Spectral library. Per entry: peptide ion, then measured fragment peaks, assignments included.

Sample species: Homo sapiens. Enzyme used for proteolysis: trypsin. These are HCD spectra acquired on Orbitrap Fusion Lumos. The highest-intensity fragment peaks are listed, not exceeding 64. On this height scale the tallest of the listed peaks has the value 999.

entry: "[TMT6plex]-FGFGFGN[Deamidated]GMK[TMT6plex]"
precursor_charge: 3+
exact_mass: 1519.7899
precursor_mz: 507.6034
mz_array: [110.072, 120.081, 136.075, 145.061, 173.056, 173.150, 177.103, 178.328, 201.123, 205.097, 210.088, 230.077, 230.170, 254.162, 267.109, 272.172, 285.120, 307.144, 313.243, 349.244, 351.194, 353.198, 358.229, 375.276, 376.220, 376.276, 377.240, 386.260, 394.238, 433.298, 434.260, 489.364, 490.321, 514.783, 528.333, 529.325, 546.381, 553.333, 554.353, 564.337, 581.330, 586.358, 594.360, 610.356, 637.348, 638.350, 638.474, 660.375, 661.353, 679.362, 680.355, 686.410, 715.401, 718.379, 736.383, 757.422, 785.416, 790.429, 842.436, 861.467, 914.531, 957.465, 986.488, 1014.489]
intensity_array: [81, 728, 34, 40, 75, 30, 62, 88, 21, 25, 36, 29, 525, 27, 115, 27, 64, 21, 25, 54, 28, 25, 31, 31, 31, 999, 66, 34, 26, 211, 161, 30, 41, 84, 39, 43, 105, 148, 25, 268, 226, 28, 25, 50, 22, 812, 25, 25, 35, 123, 25, 49, 23, 53, 189, 197, 115, 131, 124, 100, 31, 24, 33, 65]
ann: [null, "F immonium", null, "GN[Deamidated]-CO internal", "GN[Deamidated] internal", null, "GF-CO internal", null, null, "GF internal", null, "GN[Deamidated]G internal", "intact tag", "y2^2", null, null, null, null, null, "a1", null, null, null, null, null, "y1", "b1", null, null, null, "b2", null, null, null, null, null, null, "a3", null, "y3", "b3", null, null, "a4", null, "b4", null, null, "y4-H2O", "y4", null, null, null, null, "y5", "a5", "b5", null, "b6", null, null, "b7", "a8", "b8"]
Reliability: 99%

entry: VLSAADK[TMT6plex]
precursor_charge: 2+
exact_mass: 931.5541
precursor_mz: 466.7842
mz_array: [110.071, 115.087, 136.076, 143.118, 147.113, 159.076, 173.129, 175.119, 175.156, 178.328, 182.128, 183.113, 185.092, 185.165, 188.159, 200.140, 201.123, 211.181, 212.103, 213.160, 218.151, 230.114, 230.170, 240.097, 246.091, 248.181, 254.150, 272.167, 282.181, 300.192, 301.207, 313.243, 325.224, 329.183, 330.269, 353.219, 358.231, 376.277, 388.240, 417.266, 445.262, 457.299, 458.279, 473.323, 487.309, 491.304, 562.340, 576.357, 580.330, 581.332, 584.249, 586.342, 591.316, 608.326, 609.328, 633.378, 661.371, 673.372, 702.397, 705.351, 720.408, 730.396, 776.427, 833.493]
intensity_array: [71, 25, 171, 16, 45, 106, 39, 78, 17, 34, 19, 98, 19, 770, 17, 26, 68, 16, 26, 230, 28, 56, 387, 17, 17, 29, 48, 22, 110, 71, 26, 26, 22, 18, 17, 21, 20, 814, 42, 22, 160, 22, 18, 22, 68, 534, 733, 20, 50, 52, 20, 37, 28, 33, 44, 324, 17, 42, 65, 17, 999, 67, 20, 45]
ann: [null, null, null, null, null, "SA internal", "LS-CO internal", null, null, null, null, "LS-H2O internal", null, "a2", null, null, "LS internal", null, "SAA-H2O internal", "b2", null, "SAA internal", "intact tag", null, null, null, null, null, "b3-H2O", "b3", null, null, null, null, null, "b4-H2O", null, "y1", null, null, null, null, null, null, null, "y2", "y3", null, null, null, null, null, null, null, null, "y4", null, null, "y5-H2O", null, "y5", null, null, "y6"]
Reliability: 99%

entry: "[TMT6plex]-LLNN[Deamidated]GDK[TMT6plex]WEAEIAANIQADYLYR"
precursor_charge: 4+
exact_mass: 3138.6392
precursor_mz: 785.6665
mz_array: [110.071, 120.080, 136.075, 159.091, 169.133, 175.118, 178.326, 186.088, 201.087, 201.123, 215.138, 230.170, 254.150, 338.183, 343.255, 376.276, 451.267, 455.723, 456.339, 510.950, 544.291, 570.383, 599.357, 607.861, 614.330, 645.864, 650.347, 657.381, 685.407, 700.900, 701.403, 721.394, 729.358, 758.423, 765.423, 800.397, 800.941, 801.424, 802.404, 848.471, 849.463, 851.460, 856.454, 857.457, 865.462, 908.012, 908.501, 910.447, 911.432, 913.495, 922.004, 922.503, 928.453, 957.523, 993.042, 1036.558, 1041.541, 1046.529, 1050.062, 1050.560, 1051.545, 1138.556, 1155.584, 1226.623]
intensity_array: [55, 175, 186, 153, 56, 149, 485, 55, 56, 62, 47, 222, 45, 77, 117, 128, 74, 44, 83, 49, 68, 64, 46, 301, 264, 50, 68, 59, 216, 169, 230, 69, 160, 81, 302, 357, 219, 327, 52, 51, 49, 113, 69, 133, 999, 58, 76, 55, 116, 50, 159, 267, 425, 243, 89, 43, 122, 68, 151, 281, 97, 49, 113, 65]
ann: [null, null, "Y immonium", "W immonium", null, "y1", null, "AN internal", "EA internal", null, null, "intact tag", null, "y2", "b1", null, "y3", "y7-H2O^2", "b2", null, null, "b3", null, "b7^2", "y4", null, null, null, "b4", "b8^2", "b8^2 isotope", null, "y5", null, "b9^2", "y6", "b10^2", null, null, null, null, null, "b11-H2O^2", "b6", "b11^2", null, null, "y7-H2O", "y7-NH3", "b12-NH3^2", "b12^2", "b12^2 isotope", "y7", "b13^2", "b14^2", null, "y8", null, "b15^2", "b15^2 isotope", null, "y9-NH3", "y9", "y10"]
Reliability: 98%

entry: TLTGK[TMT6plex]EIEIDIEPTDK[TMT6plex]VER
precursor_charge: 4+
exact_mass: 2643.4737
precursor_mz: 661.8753
mz_array: [171.077, 175.119, 178.318, 178.338, 187.144, 197.128, 201.124, 215.139, 219.080, 230.171, 243.134, 323.193, 340.151, 356.733, 358.162, 365.738, 380.749, 412.248, 415.288, 421.254, 430.260, 431.792, 477.795, 487.306, 488.337, 516.335, 537.312, 544.330, 581.373, 592.829, 601.834, 617.383, 624.889, 625.392, 645.377, 646.370, 657.412, 658.376, 689.410, 689.914, 715.888, 730.464, 754.436, 758.455, 760.486, 772.430, 777.105, 777.439, 786.456, 805.119, 810.787, 811.123, 827.948, 836.951, 859.508, 868.959, 869.465, 887.502, 893.492, 958.014, 1056.588, 1073.613, 1115.605, 1202.653]
intensity_array: [96, 161, 61, 74, 999, 78, 82, 381, 103, 254, 87, 70, 64, 66, 77, 125, 346, 49, 84, 113, 54, 92, 55, 49, 116, 267, 676, 123, 58, 61, 155, 69, 95, 99, 351, 116, 61, 565, 59, 80, 396, 85, 73, 183, 91, 404, 162, 259, 76, 97, 383, 643, 160, 505, 117, 81, 160, 135, 126, 54, 56, 360, 83, 101]
ann: [null, "y1", null, null, "a2", "b2-H2O", null, "b2", null, "intact tag", "EI internal", null, "EID-H2O internal", "b5-H2O^2", "EID internal", "b5^2", "y4^2", null, "GK[TMT6plex] internal", "b6-H2O^2", "b6^2", null, "b7-H2O^2", "K[TMT6plex]E internal", null, "TGK[TMT6plex] internal", "y7^2", "GK[TMT6plex]E internal", null, "y8-H2O^2", "y8^2", null, null, null, "TGK[TMT6plex]E internal", null, "GK[TMT6plex]EI internal", "y9^2", null, null, "y10^2", "b5", null, null, "y4", "y11^2", "y16^3", "b12-H2O^2", null, null, "y17^3", "y17^3 isotope", "y12-H2O^2", "y12^2", "b6", null, null, null, "y13^2", "y14^2", "y7-NH3", "y7", null, "y8"]
Reliability: 99%